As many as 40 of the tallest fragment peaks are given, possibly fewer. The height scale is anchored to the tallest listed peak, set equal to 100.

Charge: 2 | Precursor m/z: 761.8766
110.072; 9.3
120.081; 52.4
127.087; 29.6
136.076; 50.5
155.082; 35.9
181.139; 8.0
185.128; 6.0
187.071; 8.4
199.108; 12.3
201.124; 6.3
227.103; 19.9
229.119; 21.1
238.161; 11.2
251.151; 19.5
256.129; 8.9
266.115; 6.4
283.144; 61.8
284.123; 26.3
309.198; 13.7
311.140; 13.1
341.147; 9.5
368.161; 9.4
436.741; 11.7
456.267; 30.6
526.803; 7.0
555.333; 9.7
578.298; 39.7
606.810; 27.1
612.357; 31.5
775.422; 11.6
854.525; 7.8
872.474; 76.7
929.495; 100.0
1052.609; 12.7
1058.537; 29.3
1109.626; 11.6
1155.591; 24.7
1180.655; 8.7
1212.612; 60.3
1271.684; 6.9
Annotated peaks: y1 = 181.139, y2 = 238.161, y3 = 309.198, y4 = 456.267, y5 = 555.333, y6 = 612.357, y7 = 775.422, y8 = 872.474, y8 2+ = 436.741, y9 = 929.495, y10 = 1058.537, y11 = 1155.591, y11 2+ = 578.298, y12 = 1212.612, y12 2+ = 606.810, b2 = 311.140, b3 = 368.161, a2 = 283.144, GP-CO internal = 127.087, GP internal = 155.082, EG internal = 187.071, PE-CO internal = 199.108, PE internal = 227.103, GPE-H2O internal = 266.115, GPE internal = 284.123, GPEG internal = 341.147, imm. F = 120.081, imm. Y = 136.076
Candidates:
* FYGPEGPYGVFAGR(+6) - 0.99
Formula: C67[13C]6H97N17O19
Monoisotopic mass: 1521.7348 Da
Backbone bonds with an ion: 12 of 13
Protein match: Membrane-associated progesterone receptor component 1 (PGRMC1, O00264)
Protein's organism: Homo sapiens
Neutral mass: 1521.739 Da
Stretches of unproven order: F1-Y2

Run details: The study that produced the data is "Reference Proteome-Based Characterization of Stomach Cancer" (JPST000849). Organism(s): Homo sapiens. Sample conditions: strain: SNU-1; material: cells; health: stomach cancer; fraction: fraction 7. The digest was prepared with trypsin. Instrument: Q Exactive (fragmentation by HCD).